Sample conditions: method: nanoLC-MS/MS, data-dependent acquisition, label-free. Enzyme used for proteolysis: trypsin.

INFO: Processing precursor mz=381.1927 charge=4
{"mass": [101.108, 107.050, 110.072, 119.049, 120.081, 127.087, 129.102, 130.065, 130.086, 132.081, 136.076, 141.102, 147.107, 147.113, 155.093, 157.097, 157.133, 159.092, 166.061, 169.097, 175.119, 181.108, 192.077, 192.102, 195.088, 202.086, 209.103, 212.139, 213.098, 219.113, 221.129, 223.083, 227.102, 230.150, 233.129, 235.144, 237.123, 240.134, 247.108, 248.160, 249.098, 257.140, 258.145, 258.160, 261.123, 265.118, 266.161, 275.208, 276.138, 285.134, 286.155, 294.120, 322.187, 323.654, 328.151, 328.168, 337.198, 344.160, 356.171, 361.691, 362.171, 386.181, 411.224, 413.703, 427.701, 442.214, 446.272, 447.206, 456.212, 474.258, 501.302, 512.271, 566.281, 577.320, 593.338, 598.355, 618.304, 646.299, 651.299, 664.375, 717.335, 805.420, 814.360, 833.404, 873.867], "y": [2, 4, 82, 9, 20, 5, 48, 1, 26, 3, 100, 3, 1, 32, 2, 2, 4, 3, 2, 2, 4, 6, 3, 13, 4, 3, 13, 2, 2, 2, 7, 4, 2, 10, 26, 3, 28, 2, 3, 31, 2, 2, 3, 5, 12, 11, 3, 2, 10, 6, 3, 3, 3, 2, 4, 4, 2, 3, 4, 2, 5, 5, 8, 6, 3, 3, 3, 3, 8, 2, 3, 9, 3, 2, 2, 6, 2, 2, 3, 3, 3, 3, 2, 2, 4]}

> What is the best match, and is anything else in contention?
#1 PYTFHAHGVTYTK (99%)

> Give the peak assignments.
101.108 [imm(K)] | 110.072 [imm(H)] | 120.081 [imm(F)] | 129.102 [y1-H2O] | 130.086 [y1-NH3] | 136.076 [imm(Y)] | 147.113 [y1] | 157.097 [internal GV] | 181.108 [internal HA-CO] | 195.088 [internal HG] | 209.103 [internal HA] | 230.150 [y2-H2O] | 233.129 [a2] | 237.123 [internal YT-CO] | 240.134 [internal GVT-H2O] | 247.108 [internal YT-H2O] | 248.160 [y2] | 257.140 [internal FH-CO] | 258.145 [internal GVT] | 261.123 [b2] | 265.118 [internal YT] | 285.134 [internal FH] | 323.654 [b5^2] | 344.160 [b3-H2O] | 356.171 [internal FHA] | 362.171 [b3] | 386.181 [internal TFH] | 411.224 [y3] | 427.701 [b7^2] | 447.206 [b8-H2O^2] | 456.212 [b8^2] | 512.271 [y4] | 618.304 [a5] | 646.299 [b5] | 717.335 [b6] | 805.420 [y7]

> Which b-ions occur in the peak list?
b2, b3, b5, b6, b7 and b8.